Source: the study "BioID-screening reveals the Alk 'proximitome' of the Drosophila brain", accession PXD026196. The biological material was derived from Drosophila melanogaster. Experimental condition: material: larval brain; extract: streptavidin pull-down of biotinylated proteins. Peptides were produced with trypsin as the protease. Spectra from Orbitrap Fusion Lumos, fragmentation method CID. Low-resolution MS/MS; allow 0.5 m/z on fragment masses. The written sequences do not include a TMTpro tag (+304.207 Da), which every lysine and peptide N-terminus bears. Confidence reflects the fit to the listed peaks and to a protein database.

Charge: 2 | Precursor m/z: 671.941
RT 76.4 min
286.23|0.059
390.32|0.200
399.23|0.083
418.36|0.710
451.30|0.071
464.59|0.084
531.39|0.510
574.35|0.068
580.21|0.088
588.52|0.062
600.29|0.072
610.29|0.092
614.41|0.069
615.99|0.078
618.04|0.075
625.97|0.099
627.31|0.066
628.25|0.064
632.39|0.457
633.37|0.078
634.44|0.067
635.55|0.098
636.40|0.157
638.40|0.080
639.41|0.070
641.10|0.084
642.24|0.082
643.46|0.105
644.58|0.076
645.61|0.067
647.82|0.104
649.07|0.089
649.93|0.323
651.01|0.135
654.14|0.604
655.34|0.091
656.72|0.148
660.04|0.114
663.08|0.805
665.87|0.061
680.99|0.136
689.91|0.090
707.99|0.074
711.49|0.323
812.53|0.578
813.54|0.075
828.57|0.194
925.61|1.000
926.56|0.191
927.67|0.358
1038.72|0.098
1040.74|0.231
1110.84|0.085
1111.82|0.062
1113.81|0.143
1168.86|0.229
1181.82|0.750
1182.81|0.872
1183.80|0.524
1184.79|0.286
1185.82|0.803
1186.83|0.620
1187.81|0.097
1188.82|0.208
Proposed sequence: LITPVVLQR (99%)
Modifications: only the fixed ones
Monoisotopic mass: 1341.8669 Da
Intensity explained: 42%
Backbone bonds with an ion: 7 of 8
Neutral mass: 1341.867 Da
Marked peaks:
* 711.49 = y6
* 812.53 = y7
* 925.61 = y8
* 418.36 = b1
* 531.39 = b2
* 632.39 = b3
* 828.57 = b5
* 927.67 = b6
* 1040.74 = b7
* 1168.86 = b8
* 286.23 = y2-NH3
* 399.23 = y3-NH3
* 390.32 = a1
* 663.08 = precursor-H2O++
* 633.37 = b3 isotope
* 813.54 = y7 isotope
* 926.56 = y8 isotope